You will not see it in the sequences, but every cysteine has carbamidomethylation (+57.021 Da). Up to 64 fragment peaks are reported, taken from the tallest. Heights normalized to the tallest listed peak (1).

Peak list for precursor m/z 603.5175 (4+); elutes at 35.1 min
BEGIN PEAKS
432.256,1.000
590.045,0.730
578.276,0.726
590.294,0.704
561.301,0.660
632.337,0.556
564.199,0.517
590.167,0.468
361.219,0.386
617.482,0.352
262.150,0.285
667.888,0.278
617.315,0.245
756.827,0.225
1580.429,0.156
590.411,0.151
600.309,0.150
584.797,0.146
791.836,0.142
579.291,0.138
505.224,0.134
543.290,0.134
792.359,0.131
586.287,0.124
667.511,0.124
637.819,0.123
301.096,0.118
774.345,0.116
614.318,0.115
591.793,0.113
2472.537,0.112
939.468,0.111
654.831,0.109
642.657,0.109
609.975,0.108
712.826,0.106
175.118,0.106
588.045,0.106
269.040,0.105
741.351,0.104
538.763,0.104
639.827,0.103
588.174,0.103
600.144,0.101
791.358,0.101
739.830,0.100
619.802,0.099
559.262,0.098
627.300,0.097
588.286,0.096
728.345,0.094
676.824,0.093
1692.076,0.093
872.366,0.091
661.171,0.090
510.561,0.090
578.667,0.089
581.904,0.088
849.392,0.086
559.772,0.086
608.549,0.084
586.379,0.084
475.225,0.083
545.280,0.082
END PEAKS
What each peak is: 175.118 -> y1 +R, 262.150 -> y2 +S, 361.219 -> y3 +V, 432.256 -> y4 +A, 561.301 -> y5 +E, 632.337 -> y6 +A, 792.359 -> y7 +C, 849.392 -> y8 +G, 756.827 -> y14^2, 543.290 -> y5-H2O, 614.318 -> y6-H2O, 774.345 -> y7-H2O
ID: (+42.01)-MPKHEFSVDMTCGGCAEAVSR (0.90)
Mods: acetylation on the N-terminus; Error: +9.7 ppm; Intensity explained: 30%; Cleavages seen: 9 of 20; Protein's organism: Homo sapiens; Precursor neutral mass: 2410.041 Da; Residues the ladder does not order: M1-S7, V8-G13

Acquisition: The sample was prepared from Homo sapiens. Sample conditions: strain: NB4; material: cells; medium: RPMI-1640; method: label-free nanoLC-MS/MS, Q Exactive, Top10 HCD. Enzyme: trypsin. The method of fragmentation was HCD.